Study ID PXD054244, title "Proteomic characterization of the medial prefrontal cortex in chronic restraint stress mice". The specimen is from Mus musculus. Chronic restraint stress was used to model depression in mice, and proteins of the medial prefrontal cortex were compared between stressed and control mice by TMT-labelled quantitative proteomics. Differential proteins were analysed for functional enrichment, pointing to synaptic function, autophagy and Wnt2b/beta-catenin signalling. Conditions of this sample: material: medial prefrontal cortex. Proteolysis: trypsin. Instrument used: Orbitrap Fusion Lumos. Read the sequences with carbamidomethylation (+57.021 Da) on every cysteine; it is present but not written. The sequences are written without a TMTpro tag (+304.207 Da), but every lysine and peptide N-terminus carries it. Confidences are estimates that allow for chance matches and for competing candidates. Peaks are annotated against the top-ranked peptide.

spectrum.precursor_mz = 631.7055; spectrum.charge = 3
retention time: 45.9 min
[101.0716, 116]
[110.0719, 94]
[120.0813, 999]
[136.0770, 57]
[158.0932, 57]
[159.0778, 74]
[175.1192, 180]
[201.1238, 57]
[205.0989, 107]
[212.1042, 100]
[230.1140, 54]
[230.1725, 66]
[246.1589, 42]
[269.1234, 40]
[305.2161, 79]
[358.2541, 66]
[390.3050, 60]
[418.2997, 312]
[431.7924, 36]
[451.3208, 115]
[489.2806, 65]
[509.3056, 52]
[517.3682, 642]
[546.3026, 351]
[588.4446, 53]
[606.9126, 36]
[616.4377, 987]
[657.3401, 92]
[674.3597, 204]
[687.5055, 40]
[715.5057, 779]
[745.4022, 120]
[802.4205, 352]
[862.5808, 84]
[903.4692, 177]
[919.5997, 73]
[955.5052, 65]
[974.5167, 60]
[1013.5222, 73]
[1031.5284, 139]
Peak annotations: 175.1192 [y1] | 246.1589 [y2] | 489.2806 [y5] | 546.3026 [y6] | 674.3597 [y7] | 745.4022 [y8] | 802.4205 [y9] | 903.4692 [y10] | 974.5167 [y11] | 1031.5284 [y12] | 418.2997 [b1] | 517.3682 [b2] | 616.4377 [b3] | 715.5057 [b4] | 862.5808 [b5] | 919.5997 [b6] | 158.0932 [y1-NH3] | 657.3401 [y7-NH3] | 1013.5222 [y12-H2O] | 390.3050 [a1] | 588.4446 [a3] | 159.0778 [internal-TG] | 205.0989 [internal-FG] | 212.1042 [internal-GAT-H2O] | 230.1140 [internal-GAT] | 101.0716 [immonium Q] | 120.0813 [immonium F] | 305.2161 [intact tag]
Ranking:
- LVVVFGATGAQGGSVAR (prob. 99%)
PTMs: only the fixed ones
Monoisotopic mass: 1892.0804 Da
Precursor error: +7.5 ppm
Intensity explained: 90%
Cleavages seen: 14 of 16
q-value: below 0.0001
Protein: NmrA-like family domain-containing protein 1 (Nmral1, Q8K2T1)
Precursor neutral mass: 1892.095 Da
Order not fixed by the main ion series: G13-V15